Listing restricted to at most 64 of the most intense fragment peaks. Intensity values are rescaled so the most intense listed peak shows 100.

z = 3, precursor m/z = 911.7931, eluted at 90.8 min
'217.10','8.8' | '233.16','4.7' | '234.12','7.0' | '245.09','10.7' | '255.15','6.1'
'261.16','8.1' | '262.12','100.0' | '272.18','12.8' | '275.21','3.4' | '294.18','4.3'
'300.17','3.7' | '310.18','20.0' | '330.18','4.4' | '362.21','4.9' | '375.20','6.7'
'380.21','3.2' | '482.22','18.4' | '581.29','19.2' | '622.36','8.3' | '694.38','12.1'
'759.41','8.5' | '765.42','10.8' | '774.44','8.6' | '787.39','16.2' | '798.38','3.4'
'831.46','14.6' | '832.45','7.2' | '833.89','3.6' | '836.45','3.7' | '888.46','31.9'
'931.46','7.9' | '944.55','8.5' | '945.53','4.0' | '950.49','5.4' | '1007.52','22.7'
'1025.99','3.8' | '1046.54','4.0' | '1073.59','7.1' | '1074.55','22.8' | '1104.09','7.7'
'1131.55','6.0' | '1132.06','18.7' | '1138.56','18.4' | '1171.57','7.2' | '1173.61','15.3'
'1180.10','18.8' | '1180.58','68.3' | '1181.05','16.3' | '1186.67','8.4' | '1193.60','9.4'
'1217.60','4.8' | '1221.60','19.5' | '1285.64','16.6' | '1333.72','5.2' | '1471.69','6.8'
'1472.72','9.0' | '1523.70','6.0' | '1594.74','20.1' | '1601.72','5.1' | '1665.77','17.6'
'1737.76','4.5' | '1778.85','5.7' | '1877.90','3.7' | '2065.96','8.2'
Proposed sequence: FNIPPVGTVAHEWFMGNAAIVGDYK
Estimated confidence: high, 99%
Error: +5.6 ppm
Explained intensity: 41%
Cleavages seen: 15 of 24
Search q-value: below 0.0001
Species: Sordaria macrospora
Precursor neutral mass: 2732.357 Da
Order not fixed by the main ion series: F1-N2, P5-V6, G7-E12, G22-D23, Y24-K25
Assigned peaks:
'217.10','8.8' <?> | '233.16','4.7' <?> | '234.12','7.0' <a2> | '245.09','10.7' <b2-NH3> | '255.15','6.1' <?>
'261.16','8.1' <?> | '262.12','100.0' <b2> | '272.18','12.8' <?> | '275.21','3.4' <?> | '294.18','4.3' <PPV internal>
'300.17','3.7' <?> | '310.18','20.0' <y2> | '330.18','4.4' <?> | '362.21','4.9' <?> | '375.20','6.7' <b3>
'380.21','3.2' <?> | '482.22','18.4' <y4> | '581.29','19.2' <y5> | '622.36','8.3' <?> | '694.38','12.1' <y6>
'759.41','8.5' <?> | '765.42','10.8' <y7> | '774.44','8.6' <?> | '787.39','16.2' <?> | '798.38','3.4' <?>
'831.46','14.6' <?> | '832.45','7.2' <?> | '833.89','3.6' <?> | '836.45','3.7' <y8> | '888.46','31.9' <?>
'931.46','7.9' <?> | '944.55','8.5' <?> | '945.53','4.0' <?> | '950.49','5.4' <y9> | '1007.52','22.7' <y10>
'1025.99','3.8' <?> | '1046.54','4.0' <?> | '1073.59','7.1' <?> | '1074.55','22.8' <?> | '1104.09','7.7' <?>
'1131.55','6.0' <y21++> | '1132.06','18.7' <?> | '1138.56','18.4' <y11> | '1171.57','7.2' <y22-NH3++> | '1173.61','15.3' <?>
'1180.10','18.8' <y22++> | '1180.58','68.3' <?> | '1181.05','16.3' <?> | '1186.67','8.4' <?> | '1193.60','9.4' <?>
'1217.60','4.8' <?> | '1221.60','19.5' <?> | '1285.64','16.6' <y12> | '1333.72','5.2' <?> | '1471.69','6.8' <y13>
'1472.72','9.0' <?> | '1523.70','6.0' <?> | '1594.74','20.1' <?> | '1601.72','5.1' <?> | '1665.77','17.6' <?>
'1737.76','4.5' <?> | '1778.85','5.7' <?> | '1877.90','3.7' <?> | '2065.96','8.2' <y19>

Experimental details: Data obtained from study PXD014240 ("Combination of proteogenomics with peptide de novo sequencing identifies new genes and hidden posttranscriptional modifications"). Source species: Sordaria macrospora. Sample details: strain: R19027 (wild type); genotype: wild type; genome: PRJNA391581; material: mycelium; time: 7 days; medium: BMM liquid medium; method: trypsin digestion, pH 8. Protease for the digest: trypsin.